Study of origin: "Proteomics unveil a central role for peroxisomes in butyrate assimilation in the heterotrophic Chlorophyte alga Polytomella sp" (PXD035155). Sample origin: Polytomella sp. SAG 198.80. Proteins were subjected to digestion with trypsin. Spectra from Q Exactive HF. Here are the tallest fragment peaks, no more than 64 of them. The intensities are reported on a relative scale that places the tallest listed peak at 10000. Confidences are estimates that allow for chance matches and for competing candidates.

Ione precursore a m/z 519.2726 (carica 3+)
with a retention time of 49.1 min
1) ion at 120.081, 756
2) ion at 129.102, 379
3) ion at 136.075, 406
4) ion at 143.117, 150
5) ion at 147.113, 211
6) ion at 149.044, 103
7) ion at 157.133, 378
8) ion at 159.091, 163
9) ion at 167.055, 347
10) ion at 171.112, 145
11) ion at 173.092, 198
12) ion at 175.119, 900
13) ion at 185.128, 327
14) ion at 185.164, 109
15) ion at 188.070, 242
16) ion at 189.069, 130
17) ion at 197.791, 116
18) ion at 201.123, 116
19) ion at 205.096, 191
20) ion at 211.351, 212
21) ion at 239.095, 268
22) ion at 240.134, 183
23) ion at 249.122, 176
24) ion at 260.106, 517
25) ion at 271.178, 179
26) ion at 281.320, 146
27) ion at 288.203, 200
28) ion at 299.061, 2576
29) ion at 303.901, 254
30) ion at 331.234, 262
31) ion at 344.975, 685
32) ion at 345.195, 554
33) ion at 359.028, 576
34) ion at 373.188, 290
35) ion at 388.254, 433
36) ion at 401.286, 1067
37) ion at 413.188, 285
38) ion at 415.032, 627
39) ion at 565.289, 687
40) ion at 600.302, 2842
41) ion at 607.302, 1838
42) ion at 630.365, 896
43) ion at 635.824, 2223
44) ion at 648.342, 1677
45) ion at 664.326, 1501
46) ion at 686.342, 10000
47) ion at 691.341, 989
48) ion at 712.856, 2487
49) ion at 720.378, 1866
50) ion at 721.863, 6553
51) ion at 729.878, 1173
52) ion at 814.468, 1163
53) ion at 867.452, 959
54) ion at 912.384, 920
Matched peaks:
| m/z | ion |
|---|---|
| 175.119 | y1 |
| 288.203 | y2 |
| 401.286 | y3 |
| 630.365 | y5 |
| 814.468 | y7 |
| 600.302 | y10²⁺ |
| 635.824 | y11²⁺ |
| 686.342 | y12²⁺ |
| 721.863 | y13²⁺ |
| 185.128 | b2 |
| 271.178 | y2-NH3 |
| 712.856 | y13-H2O²⁺ |
| 157.133 | a2 |
| 173.092 | int AT |
| 136.075 | immonium Y |
Candidate: LATAAYEAINDLIR with a sodium ion in place of a proton (+21.982 Da) (unlocalised)
Posterior probability: 90%
Neutral mass: 1554.796 Da